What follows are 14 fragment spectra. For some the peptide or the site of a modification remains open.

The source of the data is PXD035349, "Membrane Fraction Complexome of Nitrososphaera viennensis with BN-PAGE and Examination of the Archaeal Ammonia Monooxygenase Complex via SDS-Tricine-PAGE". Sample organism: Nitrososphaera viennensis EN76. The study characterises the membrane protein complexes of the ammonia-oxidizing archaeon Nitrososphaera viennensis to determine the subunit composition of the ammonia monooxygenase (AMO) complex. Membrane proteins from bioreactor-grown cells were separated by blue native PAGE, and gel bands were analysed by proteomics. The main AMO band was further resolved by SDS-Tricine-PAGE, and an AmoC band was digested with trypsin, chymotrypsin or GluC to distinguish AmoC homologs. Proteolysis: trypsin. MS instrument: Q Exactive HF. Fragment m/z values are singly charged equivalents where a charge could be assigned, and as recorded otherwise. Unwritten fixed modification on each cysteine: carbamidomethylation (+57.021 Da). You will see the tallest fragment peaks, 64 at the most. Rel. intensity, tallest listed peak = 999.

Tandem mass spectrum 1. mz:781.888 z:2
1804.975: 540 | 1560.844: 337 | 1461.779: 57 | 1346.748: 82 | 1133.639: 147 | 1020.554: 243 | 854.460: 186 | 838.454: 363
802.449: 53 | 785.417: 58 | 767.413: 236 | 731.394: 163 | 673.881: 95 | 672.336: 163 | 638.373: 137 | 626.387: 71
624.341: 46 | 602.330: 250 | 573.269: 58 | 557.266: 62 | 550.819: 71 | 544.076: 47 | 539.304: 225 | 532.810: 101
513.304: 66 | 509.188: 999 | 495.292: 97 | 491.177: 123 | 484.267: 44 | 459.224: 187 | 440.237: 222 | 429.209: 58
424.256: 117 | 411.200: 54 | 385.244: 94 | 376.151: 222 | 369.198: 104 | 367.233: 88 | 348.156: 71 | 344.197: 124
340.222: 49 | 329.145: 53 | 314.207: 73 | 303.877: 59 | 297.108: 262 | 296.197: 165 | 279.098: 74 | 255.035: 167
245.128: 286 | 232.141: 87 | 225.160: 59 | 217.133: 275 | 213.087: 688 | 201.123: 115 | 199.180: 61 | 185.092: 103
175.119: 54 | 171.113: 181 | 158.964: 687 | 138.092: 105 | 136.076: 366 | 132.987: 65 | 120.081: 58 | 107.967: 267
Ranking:
#1 ISILAGAATQGAPDYD 80%
Precursor neutral mass: 1561.761 Da
Peaks accounted for: 297.108 = y2, 509.188 = y4, 201.123 = b2, 314.207 = b3, 626.387 = b7, 279.098 = y2-H2O, 491.177 = y4-H2O, 296.197 = b3-H2O, 1133.639 = b13-H2O, 376.151 = int(PDY), 385.244 = int(SILA), 136.076 = imm. Y

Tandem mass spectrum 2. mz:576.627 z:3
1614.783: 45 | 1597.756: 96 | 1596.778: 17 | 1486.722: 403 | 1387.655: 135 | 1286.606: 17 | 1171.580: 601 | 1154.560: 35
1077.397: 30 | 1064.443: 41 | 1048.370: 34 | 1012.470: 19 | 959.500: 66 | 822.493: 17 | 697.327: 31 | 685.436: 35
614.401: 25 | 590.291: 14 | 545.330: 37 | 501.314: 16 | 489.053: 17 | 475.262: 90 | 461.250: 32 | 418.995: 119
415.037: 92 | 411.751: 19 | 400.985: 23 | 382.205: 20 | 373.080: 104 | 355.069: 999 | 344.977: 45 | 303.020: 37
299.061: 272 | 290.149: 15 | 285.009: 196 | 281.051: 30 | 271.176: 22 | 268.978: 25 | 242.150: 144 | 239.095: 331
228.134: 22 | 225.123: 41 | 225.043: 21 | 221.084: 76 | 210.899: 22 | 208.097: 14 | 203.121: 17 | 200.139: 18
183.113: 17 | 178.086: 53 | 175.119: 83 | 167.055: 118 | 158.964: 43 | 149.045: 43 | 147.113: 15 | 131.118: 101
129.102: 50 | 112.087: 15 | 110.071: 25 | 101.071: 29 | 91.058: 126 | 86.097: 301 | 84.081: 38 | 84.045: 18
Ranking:
#1 LQVTDPDRNVDTAQR 99%
Cleavages seen: 9 of 14
Precursor neutral mass: 1726.859 Da
Specificity: one end was not made by the enzyme
Peaks accounted for: 175.119 = y1, 475.262 = y4, 590.291 = y5, 959.500 = y8, 1171.580 = y10, 1286.606 = y11, 1387.655 = y12, 1486.722 = y13, 1614.783 = y14, 242.150 = b2, 1154.560 = y10-NH3, 1596.778 = y14-H2O, 1597.756 = y14-NH3, 225.123 = b2-NH3, 697.327 = int(PDRNVD), 84.045 = imm. Q-NH3, 86.097 = imm. L/I, 101.071 = imm. Q, 112.087 = imm. R-NH3

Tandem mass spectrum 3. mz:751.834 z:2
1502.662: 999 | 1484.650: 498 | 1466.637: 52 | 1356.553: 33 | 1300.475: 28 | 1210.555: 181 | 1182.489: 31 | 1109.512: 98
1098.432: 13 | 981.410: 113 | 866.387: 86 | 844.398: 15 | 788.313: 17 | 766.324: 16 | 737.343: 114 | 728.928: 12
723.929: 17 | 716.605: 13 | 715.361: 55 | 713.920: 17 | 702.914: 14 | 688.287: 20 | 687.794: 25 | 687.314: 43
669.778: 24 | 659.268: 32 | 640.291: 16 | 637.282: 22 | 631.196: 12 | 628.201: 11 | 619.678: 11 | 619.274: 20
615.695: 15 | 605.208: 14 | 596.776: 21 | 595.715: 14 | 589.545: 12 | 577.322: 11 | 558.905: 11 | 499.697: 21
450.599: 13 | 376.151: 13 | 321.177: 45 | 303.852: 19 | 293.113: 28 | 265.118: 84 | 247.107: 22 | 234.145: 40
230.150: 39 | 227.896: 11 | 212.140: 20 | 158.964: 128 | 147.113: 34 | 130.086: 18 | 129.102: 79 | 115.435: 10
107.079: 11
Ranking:
#1 EYTKDEPPAESSK + a sodium ion in place of a proton (+21.982 Da) (site open) 90%
Precursor neutral mass: 1501.653 Da
Peaks accounted for: 147.113 = y1, 234.145 = y2, 321.177 = y3, 640.291 = y6, 737.343 = y7, 866.387 = y8, 981.410 = y9, 1109.512 = y10, 1210.555 = y11, 687.314 = y12(2+), 293.113 = b2, 637.282 = b5, 766.324 = b6, 1182.489 = b10, 1356.553 = b12, 129.102 = y1-H2O, 130.086 = y1-NH3, 596.776 = y11-H2O(2+), 376.151 = b3-H2O, 619.274 = b5-H2O, 669.778 = b12-H2O(2+), 265.118 = a2, 1502.662 = p

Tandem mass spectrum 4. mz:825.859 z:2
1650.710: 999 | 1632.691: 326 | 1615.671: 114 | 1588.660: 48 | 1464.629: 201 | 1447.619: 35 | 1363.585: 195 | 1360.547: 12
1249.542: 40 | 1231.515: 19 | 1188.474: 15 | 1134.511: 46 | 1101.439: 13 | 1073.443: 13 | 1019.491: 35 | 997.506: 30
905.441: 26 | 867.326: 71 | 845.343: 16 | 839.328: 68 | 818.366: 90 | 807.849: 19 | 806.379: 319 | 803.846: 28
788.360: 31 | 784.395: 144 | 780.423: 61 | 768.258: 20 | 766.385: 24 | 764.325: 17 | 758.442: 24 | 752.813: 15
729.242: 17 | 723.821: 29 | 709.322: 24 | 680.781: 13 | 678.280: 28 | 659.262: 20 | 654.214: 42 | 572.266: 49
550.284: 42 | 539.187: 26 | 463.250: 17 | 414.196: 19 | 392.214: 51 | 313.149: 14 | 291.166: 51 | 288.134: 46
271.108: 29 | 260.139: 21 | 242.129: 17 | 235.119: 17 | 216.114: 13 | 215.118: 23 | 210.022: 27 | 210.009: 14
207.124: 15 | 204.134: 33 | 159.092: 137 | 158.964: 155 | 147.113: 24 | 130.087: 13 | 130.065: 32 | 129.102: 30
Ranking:
#1 WTNDDNVPHSATSGK with a sodium ion in place of a proton (+21.982 Da) (unlocalised) 90%
Precursor neutral mass: 1649.703 Da
Peaks accounted for: 147.113 = y1, 204.134 = y2, 291.166 = y3, 392.214 = y4, 463.250 = y5, 550.284 = y6, 784.395 = y8, 997.506 = y10, 1134.511 = y11, 1249.542 = y12, 1363.585 = y13, 1464.629 = y14, 288.134 = b2, 654.214 = b5, 768.258 = b6, 867.326 = b7, 1101.439 = b9, 1188.474 = b10, 1360.547 = b12, 680.781 = b12(2+), 752.813 = b14(2+), 129.102 = y1-H2O, 130.087 = y1-NH3, 766.385 = y8-H2O, 1447.619 = y14-NH3, 723.821 = y14-H2O(2+), 260.139 = a2, 839.328 = a7, 1073.443 = a9, 1650.710 = p, 159.092 = imm. W

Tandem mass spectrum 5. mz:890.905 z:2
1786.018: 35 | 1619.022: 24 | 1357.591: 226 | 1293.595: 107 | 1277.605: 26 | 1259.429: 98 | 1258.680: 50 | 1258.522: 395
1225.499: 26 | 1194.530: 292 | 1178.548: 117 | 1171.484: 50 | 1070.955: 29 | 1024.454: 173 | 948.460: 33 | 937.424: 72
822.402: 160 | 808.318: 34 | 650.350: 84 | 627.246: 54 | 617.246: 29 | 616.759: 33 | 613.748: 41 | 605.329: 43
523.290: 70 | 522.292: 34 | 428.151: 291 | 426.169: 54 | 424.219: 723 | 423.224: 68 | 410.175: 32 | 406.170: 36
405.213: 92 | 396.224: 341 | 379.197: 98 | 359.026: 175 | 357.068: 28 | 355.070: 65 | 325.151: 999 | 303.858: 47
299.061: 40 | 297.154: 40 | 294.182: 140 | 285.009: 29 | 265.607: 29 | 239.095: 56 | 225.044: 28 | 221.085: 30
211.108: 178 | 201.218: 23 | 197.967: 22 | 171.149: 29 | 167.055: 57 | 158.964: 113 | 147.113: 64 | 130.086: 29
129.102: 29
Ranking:
#1 IN[Ammonia-loss]NVVSM[Oxidation]SDGDQVEFK 65%
#2 INN[Ammonia-loss]VVSM[Oxidation]SDGDQVEFK 5%
Positional isomers that this scan does not fully resolve.
Precursor neutral mass: 1779.795 Da
Peaks accounted for for the first candidate: 147.113 = y1, 294.182 = y2, 423.224 = y3, 522.292 = y4, 650.350 = y5, 822.402 = y7, 937.424 = y8, 1024.454 = y9, 1171.484 = y10, 1258.522 = y11, 1357.591 = y12, 211.108 = b2, 325.151 = b3, 424.219 = b4, 523.290 = b5, 129.102 = y1-H2O, 130.086 = y1-NH3, 405.213 = y3-H2O, 1194.530 = y11-CH4SO, 1293.595 = y12-CH4SO, 297.154 = a3, 396.224 = a4

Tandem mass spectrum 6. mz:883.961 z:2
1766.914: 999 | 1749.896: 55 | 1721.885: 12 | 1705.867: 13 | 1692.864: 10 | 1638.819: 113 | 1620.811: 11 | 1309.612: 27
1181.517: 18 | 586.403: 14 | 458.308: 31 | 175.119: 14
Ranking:
#1 KFASPQLGNTQDVALR plus a sodium ion in place of a proton (+21.982 Da), site not determined 40%
Precursor neutral mass: 1765.907 Da
Peaks accounted for: 175.119 = y1, 458.308 = y4, 1638.819 = y15, 1309.612 = b12, 1620.811 = y15-H2O, 1766.914 = p

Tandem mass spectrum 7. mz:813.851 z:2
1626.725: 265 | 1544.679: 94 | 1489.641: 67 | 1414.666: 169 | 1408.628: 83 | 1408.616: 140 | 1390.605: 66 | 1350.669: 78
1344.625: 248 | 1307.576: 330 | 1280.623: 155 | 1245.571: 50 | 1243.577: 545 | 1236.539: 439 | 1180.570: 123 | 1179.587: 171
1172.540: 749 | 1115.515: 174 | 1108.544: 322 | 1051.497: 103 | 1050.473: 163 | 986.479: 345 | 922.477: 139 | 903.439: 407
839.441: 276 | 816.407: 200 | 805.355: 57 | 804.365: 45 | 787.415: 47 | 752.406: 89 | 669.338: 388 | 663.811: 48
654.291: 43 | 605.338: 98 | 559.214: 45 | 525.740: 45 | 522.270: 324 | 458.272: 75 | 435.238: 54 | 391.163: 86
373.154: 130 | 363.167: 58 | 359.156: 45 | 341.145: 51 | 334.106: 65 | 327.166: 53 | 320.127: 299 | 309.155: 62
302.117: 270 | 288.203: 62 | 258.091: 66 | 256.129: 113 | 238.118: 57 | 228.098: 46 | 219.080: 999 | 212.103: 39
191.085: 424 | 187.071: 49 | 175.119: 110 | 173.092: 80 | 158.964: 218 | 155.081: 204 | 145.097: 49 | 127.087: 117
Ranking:
#1 M[Oxidation]ATAGEM[Dioxidation]SFFSMLR 30%
#2 M[Oxidation]ATAGEMSFFSM[Dioxidation]LR 10%
Positional isomers that this scan does not fully resolve.
Precursor neutral mass: 1625.687 Da
Peaks accounted for for the first candidate: 175.119 = y1, 288.203 = y2, 1050.473 = y8, 525.740 = y8(2+), 1236.539 = y10, 1307.576 = y11, 654.291 = y11(2+), 1408.628 = y12, 219.080 = b2, 320.127 = b3, 391.163 = b4, 1390.605 = y12-H2O, 155.081 = b2-CH4SO, 256.129 = b3-CH4SO, 302.117 = b3-H2O, 327.166 = b4-CH4SO, 373.154 = b4-H2O, 559.214 = b6-H2O, 191.085 = a2, 363.167 = a4, 359.156 = int(TAGE)

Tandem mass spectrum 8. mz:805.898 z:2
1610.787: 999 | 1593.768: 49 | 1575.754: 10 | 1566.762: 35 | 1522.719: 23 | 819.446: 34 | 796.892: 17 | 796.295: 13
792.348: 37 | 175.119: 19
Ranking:
#1 ATGNPTIDNAVVFNR plus a sodium ion in place of a proton (+21.982 Da), site not determined 40%
Precursor neutral mass: 1609.781 Da
Peaks accounted for: 175.119 = y1, 819.446 = y7, 792.348 = b8, 1522.719 = y14-NH3, 796.892 = p-H2O(2+), 1610.787 = p

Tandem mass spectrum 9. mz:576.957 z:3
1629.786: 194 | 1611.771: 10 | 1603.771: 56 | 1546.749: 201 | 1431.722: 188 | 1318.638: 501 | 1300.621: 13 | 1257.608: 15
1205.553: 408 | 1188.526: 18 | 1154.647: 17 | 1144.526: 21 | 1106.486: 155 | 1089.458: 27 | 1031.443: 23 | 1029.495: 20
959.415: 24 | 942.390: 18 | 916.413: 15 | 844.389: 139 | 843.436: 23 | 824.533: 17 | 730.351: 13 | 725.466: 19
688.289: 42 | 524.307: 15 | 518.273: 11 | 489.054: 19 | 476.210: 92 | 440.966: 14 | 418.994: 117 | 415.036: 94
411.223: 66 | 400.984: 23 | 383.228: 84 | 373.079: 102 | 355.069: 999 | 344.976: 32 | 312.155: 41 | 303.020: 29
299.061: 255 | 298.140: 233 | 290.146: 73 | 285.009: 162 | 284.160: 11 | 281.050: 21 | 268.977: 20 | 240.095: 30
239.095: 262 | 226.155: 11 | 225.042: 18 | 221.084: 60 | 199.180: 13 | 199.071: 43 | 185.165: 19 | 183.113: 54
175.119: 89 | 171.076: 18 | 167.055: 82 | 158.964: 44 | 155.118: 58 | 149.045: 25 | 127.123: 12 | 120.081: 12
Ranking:
#1 [Delta:H(2)C(2)]-VGDIIVFDRPDGEDR 85%
Cleavages seen: 12 of 14
Precursor neutral mass: 1727.849 Da
Peaks accounted for: 175.119 = y1, 290.146 = y2, 476.210 = y4, 688.289 = y6, 844.389 = y7, 959.415 = y8, 1106.486 = y9, 1205.553 = y10, 1318.638 = y11, 1431.722 = y12, 1546.749 = y13, 1603.771 = y14, 183.113 = b2, 298.140 = b3, 411.223 = b4, 524.307 = b5, 942.390 = y8-NH3, 1089.458 = y9-NH3, 1188.526 = y10-NH3, 1300.621 = y11-H2O, 155.118 = a2, 383.228 = a4, 518.273 = int(VFDR), 120.081 = imm. F

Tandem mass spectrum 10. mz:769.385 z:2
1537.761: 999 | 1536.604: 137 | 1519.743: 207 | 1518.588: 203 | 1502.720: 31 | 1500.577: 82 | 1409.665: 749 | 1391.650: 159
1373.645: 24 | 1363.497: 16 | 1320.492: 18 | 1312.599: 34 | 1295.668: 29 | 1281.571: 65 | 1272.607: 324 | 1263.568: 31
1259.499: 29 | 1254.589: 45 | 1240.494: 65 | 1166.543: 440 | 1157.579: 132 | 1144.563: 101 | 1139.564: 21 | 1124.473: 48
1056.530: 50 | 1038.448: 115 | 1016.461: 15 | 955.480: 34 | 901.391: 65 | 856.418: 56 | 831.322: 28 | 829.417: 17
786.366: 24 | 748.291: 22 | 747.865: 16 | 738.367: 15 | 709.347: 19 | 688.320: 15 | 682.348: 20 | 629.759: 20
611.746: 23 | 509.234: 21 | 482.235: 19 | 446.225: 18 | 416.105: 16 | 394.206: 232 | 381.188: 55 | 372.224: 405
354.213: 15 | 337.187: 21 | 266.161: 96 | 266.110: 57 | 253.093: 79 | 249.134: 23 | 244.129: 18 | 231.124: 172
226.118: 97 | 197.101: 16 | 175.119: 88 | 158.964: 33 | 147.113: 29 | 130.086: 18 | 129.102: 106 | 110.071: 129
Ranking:
#1 KHDTTVFSIDPQK, carrying a sodium ion in place of a proton (+21.982 Da) at an undetermined site 90%
Precursor neutral mass: 1536.755 Da
Peaks accounted for: 147.113 = y1, 372.224 = y3, 509.234 = y4, 709.347 = y6, 856.418 = y7, 955.480 = y8, 1056.530 = y9, 1157.579 = y10, 1272.607 = y11, 1409.665 = y12, 266.161 = b2, 381.188 = b3, 482.235 = b4, 682.348 = b6, 829.417 = b7, 1166.543 = b10, 1391.650 = b12, 129.102 = y1-H2O, 130.086 = y1-NH3, 354.213 = y3-H2O, 1139.564 = y10-H2O, 1254.589 = y11-H2O, 249.134 = b2-NH3, 1373.645 = b12-H2O, 1537.761 = p, 226.118 = int(PQ), 253.093 = int(HD), 110.071 = imm. H

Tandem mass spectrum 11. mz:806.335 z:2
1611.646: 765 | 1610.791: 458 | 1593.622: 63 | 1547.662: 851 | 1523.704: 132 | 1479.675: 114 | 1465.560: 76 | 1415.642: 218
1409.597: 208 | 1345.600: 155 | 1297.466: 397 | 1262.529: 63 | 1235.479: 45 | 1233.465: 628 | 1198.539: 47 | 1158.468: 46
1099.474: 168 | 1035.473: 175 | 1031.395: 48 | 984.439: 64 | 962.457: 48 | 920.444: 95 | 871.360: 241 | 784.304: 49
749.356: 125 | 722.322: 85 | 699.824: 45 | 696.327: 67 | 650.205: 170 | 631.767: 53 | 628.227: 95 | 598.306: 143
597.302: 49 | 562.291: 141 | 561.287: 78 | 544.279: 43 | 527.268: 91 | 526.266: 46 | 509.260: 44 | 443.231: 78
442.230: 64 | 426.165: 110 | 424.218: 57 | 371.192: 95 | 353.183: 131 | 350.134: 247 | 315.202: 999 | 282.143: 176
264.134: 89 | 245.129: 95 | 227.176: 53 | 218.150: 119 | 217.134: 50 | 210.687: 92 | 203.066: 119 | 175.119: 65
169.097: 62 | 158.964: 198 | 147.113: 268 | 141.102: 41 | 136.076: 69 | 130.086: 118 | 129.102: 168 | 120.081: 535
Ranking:
#1 SDFYDIGNTM[Oxidation]DPAK and a sodium ion in place of a proton (+21.982 Da), position not fixed by the fragments 90%
Precursor neutral mass: 1610.655 Da
Peaks accounted for: 147.113 = y1, 218.150 = y2, 315.202 = y3, 962.457 = y9, 1099.474 = y10, 1262.529 = y11, 631.767 = y11(2+), 1409.597 = y12, 203.066 = b2, 350.134 = b3, 650.205 = b5, 1297.466 = b11, 1465.560 = b13, 129.102 = y1-H2O, 130.086 = y1-NH3, 1035.473 = y10-CH4SO, 1198.539 = y11-CH4SO, 1345.600 = y12-CH4SO, 1233.465 = b11-CH4SO, 426.165 = int(DFY), 120.081 = imm. F, 136.076 = imm. Y

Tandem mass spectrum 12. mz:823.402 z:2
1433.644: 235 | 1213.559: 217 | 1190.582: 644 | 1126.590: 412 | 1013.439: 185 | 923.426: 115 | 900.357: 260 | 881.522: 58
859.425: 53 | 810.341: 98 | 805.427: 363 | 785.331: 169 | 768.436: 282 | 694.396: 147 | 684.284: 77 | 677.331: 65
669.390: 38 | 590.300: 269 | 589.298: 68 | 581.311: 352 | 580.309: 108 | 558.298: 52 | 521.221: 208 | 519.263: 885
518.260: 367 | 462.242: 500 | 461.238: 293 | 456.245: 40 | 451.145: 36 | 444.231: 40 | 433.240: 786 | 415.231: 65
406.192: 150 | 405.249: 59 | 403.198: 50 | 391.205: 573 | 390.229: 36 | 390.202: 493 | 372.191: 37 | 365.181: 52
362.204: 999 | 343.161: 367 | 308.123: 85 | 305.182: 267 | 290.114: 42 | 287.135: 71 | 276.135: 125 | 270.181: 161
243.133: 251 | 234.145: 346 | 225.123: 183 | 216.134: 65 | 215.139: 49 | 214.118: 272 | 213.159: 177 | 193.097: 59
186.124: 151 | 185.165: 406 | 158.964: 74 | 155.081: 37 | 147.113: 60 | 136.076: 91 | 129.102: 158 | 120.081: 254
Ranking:
#1 LVGYSLIDTYN[Deamidated]GDSK 99%
Cleavages seen: 11 of 14
Precursor neutral mass: 1644.789 Da
Peaks accounted for: 147.113 = y1, 234.145 = y2, 406.192 = y4, 521.221 = y5, 684.284 = y6, 785.331 = y7, 900.357 = y8, 1013.439 = y9, 1213.559 = y11, 1433.644 = y13, 213.159 = b2, 270.181 = b3, 433.240 = b4, 129.102 = y1-H2O, 216.134 = y2-H2O, 415.231 = b4-H2O, 185.165 = a2, 405.249 = a4, 290.114 = int(GYS-H2O), 308.123 = int(GYS), 451.145 = int(YN[Deamidated]GD), 136.076 = imm. Y

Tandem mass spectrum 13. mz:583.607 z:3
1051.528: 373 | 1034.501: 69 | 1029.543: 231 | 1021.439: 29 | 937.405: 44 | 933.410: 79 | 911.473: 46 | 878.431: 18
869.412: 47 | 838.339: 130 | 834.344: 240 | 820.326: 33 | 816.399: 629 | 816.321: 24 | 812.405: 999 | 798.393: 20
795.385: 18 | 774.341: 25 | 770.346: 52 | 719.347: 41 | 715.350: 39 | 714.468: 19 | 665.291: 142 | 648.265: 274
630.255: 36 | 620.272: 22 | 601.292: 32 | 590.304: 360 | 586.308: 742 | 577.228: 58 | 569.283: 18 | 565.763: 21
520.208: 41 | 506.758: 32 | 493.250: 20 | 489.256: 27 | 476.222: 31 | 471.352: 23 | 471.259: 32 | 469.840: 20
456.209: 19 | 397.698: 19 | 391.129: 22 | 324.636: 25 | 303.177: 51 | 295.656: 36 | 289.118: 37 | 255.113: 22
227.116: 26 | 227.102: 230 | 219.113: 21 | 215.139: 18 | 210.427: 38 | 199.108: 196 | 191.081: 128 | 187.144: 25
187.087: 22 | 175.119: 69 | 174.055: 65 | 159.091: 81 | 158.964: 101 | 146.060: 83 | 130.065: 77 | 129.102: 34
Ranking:
#1 KEM[Oxidation]DGAW[Trp->Kynurenin]VPEPWGAR 80%
#2 KEM[Oxidation]DGAWVPEPW[Trp->Kynurenin]GAR 5%
Positional isomers that this scan does not fully resolve.
Precursor neutral mass: 1747.799 Da
Peaks accounted for for the first candidate: 175.119 = y1, 303.177 = y3, 489.256 = y4, 586.308 = y5, 715.350 = y6, 812.405 = y7, 911.473 = y8, 520.208 = b4, 577.228 = b5, 289.118 = b5(2+), 648.265 = b6, 324.636 = b6(2+), 838.339 = b7, 937.405 = b8, 569.283 = y5-NH3, 795.385 = y7-NH3, 397.698 = y7-H2O(2+), 456.209 = b4-CH4SO, 630.255 = b6-H2O, 774.341 = b7-CH4SO, 820.326 = b7-H2O, 620.272 = a6, 199.108 = int(PE-CO), 227.102 = int(PE), 391.129 = int(M[Oxidation]DGA), 159.091 = imm. W

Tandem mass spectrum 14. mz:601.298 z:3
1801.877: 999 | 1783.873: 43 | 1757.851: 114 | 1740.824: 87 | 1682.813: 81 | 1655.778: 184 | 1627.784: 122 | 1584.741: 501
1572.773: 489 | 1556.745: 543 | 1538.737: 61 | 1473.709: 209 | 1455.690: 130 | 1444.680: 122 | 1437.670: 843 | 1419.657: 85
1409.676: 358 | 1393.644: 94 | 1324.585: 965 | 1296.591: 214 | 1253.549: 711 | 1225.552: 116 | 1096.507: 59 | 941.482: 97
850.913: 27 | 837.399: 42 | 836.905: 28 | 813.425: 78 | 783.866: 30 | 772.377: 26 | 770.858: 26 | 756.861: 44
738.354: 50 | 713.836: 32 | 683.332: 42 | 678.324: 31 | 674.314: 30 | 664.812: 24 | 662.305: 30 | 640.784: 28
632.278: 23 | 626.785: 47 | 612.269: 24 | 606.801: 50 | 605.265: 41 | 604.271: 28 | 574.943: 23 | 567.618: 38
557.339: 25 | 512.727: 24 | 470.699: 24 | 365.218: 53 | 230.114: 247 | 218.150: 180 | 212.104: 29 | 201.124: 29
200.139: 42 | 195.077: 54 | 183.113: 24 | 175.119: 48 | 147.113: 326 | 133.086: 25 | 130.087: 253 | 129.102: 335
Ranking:
#1 TQVFNAGPSAIEALFAK, carrying a calcium ion in place of two protons (+37.947 Da) at an undetermined site 90%
Precursor neutral mass: 1800.872 Da
Peaks accounted for: 147.113 = y1, 218.150 = y2, 365.218 = y3, 183.113 = y3(2+), 606.801 = y12(2+), 1473.709 = y14, 1572.773 = y15, 850.913 = y16(2+), 567.618 = y16(3+), 230.114 = b2, 1253.549 = b12, 1324.585 = b13, 1437.670 = b14, 1584.741 = b15, 1655.778 = b16, 129.102 = y1-H2O, 130.087 = y1-NH3, 200.139 = y2-H2O, 201.124 = y2-NH3, 1455.690 = y14-H2O, 1682.813 = y16-H2O, 212.104 = b2-H2O, 1419.657 = b14-H2O, 1225.552 = a12, 1296.591 = a13, 1409.676 = a14, 1556.745 = a15, 1627.784 = a16, 1801.877 = p